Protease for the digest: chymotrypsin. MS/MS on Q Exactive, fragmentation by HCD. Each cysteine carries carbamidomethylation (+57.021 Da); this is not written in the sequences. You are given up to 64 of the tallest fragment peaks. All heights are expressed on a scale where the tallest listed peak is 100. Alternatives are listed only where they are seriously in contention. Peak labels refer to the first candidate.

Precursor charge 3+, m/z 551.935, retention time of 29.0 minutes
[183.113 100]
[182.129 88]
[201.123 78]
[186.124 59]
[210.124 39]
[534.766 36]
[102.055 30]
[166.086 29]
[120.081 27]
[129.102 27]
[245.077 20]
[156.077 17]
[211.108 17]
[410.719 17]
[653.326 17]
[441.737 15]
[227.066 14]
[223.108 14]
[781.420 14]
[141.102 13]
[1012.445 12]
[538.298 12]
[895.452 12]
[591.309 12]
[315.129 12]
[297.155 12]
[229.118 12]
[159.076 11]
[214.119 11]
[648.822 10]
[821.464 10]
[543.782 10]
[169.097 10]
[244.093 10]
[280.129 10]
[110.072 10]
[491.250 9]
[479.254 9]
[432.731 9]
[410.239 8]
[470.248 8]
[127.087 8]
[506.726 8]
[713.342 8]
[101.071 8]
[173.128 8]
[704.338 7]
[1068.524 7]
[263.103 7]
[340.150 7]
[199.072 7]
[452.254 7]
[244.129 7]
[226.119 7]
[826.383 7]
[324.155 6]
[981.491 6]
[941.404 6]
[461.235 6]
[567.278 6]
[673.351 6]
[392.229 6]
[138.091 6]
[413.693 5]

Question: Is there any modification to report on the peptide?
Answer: No, none to report.

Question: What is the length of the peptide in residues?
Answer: Peptide length = 14 residues.

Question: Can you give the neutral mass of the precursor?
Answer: It is 1652.783 Da, since (m/z − 1.00728) × 3 gives that value.

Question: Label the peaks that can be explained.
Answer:
166.086 → y1 +F
280.129 → y2 +N
821.464 → y7
981.491 → y8 +C
491.250 → y8++
1068.524 → y9 +S
534.766 → y9++
591.309 → y10++ +L
648.822 → y11++ +D
713.342 → y12++ +E
229.118 → b2 +EV
263.103 → y2-NH3
704.338 → y12-H2O++
211.108 → b2-H2O
340.150 → b3-H2O
102.055 → a1
201.123 → a2
120.081 → F immonium

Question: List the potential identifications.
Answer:
1. EVEDLSCGTRKVNF - near certain, 99%

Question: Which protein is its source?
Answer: Receptor protein-tyrosine kinase (A0A1I8GUD0), residues 2840 to 2853 (shared; other genes: 3).

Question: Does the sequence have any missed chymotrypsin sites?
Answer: 1 missed, following L5.